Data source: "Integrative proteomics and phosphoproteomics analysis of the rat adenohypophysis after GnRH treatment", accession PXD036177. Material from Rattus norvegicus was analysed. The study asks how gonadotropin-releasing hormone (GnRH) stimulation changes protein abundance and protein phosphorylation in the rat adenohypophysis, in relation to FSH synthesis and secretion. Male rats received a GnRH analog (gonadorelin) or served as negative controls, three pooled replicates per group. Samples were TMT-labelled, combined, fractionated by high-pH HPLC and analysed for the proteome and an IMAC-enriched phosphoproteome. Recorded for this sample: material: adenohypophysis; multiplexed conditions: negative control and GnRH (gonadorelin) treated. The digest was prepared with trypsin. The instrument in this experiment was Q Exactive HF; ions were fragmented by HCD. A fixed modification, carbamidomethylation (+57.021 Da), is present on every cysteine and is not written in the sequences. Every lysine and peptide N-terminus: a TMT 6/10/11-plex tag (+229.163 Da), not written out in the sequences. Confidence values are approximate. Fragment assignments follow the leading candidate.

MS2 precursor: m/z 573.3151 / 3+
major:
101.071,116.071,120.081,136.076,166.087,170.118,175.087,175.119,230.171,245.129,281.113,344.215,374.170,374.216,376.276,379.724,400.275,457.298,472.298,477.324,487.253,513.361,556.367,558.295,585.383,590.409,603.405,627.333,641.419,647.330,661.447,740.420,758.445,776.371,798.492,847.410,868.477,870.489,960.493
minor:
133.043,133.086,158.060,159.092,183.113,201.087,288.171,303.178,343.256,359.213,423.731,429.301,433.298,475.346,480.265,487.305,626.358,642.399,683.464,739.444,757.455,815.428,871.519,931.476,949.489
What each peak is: imm(Q) (101.071) | imm(C(cam)) (133.043) | imm(W) (159.092) | y1 (175.119) | tag ion (230.171) | y2 (303.178) | b1 (344.215) | y3 (374.216) | a2 (429.301) | b2 (457.298) | y4 (487.305) | b3 (556.367) | y5 (647.330) | b4-H2O (740.420) | b4 (758.445) | y6 (776.371) | y7 (847.410) | b5 (871.519) | y8 (960.493)
Proposed peptide: NIVW[Oxidation]IAECIAQR - 90%
Modifications: oxidation on W4
Calculated mass: 1716.9184 Da
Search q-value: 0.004
Protein match: ATPase H+ transporting V0 subunit D1 (Atp6v0d1, F7FFW7)
Protein's organism: Rattus norvegicus
Neutral mass: 1716.923 Da
Residues the ladder does not order: none